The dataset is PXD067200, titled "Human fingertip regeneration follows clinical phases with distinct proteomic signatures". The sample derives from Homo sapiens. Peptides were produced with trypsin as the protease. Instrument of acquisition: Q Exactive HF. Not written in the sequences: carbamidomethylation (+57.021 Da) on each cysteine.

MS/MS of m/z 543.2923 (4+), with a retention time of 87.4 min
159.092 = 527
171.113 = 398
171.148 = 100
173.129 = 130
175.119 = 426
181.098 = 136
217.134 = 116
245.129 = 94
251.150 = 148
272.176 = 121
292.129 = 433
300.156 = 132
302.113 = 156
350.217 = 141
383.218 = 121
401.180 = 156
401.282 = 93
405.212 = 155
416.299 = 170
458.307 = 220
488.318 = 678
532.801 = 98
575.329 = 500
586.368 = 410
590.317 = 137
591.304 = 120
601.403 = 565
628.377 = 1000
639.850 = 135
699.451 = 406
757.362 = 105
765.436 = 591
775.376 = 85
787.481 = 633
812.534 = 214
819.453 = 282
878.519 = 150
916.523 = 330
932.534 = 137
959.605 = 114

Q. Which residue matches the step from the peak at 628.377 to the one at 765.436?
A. Taking the difference yields 137.059, in agreement with histidine (H), residue mass 137.059.

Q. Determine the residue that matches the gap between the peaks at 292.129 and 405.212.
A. Gap: 113.083 | Match: leucine or isoleucine (L/I) | Residue mass: 113.084

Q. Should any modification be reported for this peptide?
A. Nope.

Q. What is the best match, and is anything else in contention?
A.
  YQIWTTVVDWIHPDLKR [0.99]

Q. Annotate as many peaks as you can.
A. 159.092 = imm W, 175.119 = y1, 292.129 = b2, 383.218 = y6^2, 401.180 = int VDW, 405.212 = b3, 416.299 = y3, 532.801 = y8^2, 590.317 = y9^2, 628.377 = y5, 639.850 = y10^2, 765.436 = y6, 775.376 = b6-H2O, 878.519 = y7

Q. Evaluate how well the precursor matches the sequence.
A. The deviation from the calculated m/z of 543.2916 is +1.4 ppm.